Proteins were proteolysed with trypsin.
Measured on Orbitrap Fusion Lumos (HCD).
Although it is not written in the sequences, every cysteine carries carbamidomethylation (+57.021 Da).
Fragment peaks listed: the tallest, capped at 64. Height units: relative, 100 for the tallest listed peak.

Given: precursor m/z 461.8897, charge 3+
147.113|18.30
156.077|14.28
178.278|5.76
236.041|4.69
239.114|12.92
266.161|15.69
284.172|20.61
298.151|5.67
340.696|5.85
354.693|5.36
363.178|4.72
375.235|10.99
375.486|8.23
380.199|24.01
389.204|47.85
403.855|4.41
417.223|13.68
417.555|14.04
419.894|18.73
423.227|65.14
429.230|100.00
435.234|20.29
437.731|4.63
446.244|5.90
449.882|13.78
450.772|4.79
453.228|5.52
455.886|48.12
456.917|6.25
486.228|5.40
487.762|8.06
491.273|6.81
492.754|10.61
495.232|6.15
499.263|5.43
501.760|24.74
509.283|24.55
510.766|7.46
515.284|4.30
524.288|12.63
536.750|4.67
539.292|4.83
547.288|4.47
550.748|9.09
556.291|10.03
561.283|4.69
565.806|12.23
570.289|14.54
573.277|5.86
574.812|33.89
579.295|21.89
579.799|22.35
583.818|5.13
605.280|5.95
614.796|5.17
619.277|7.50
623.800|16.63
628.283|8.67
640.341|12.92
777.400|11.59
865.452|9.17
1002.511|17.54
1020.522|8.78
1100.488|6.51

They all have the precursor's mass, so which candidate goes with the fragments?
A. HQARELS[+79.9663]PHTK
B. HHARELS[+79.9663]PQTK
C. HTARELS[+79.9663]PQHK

Option C. Compare the matched b and y ions: 3 for A, 3 for B and 11 for C.

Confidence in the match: 0.99
Matched peaks:
- y1, 147.113
- b2, 239.114
- y2-H2O, 266.161
- y2, 284.172
- b5++, 298.151
- b6++, 354.693
- PQH internal, 363.178
- b7-H3PO4++, 389.204
- prec-H3PO4+++, 429.230
- b8-H3PO4++, 437.731
- prec-H2O+++, 455.886
- y4-H2O, 491.273
- b9-H3PO4++, 501.760
- y4, 509.283
- y9-H3PO4++, 524.288
- b9++, 550.748
- b10-H3PO4++, 570.289
- y9++, 573.277
- y10-H3PO4++, 574.812
- y10-H2O++, 614.796
- b10++, 619.277
- y10++, 623.800
- b7-H3PO4, 777.400
- b9-H3PO4, 1002.511
- b9, 1100.488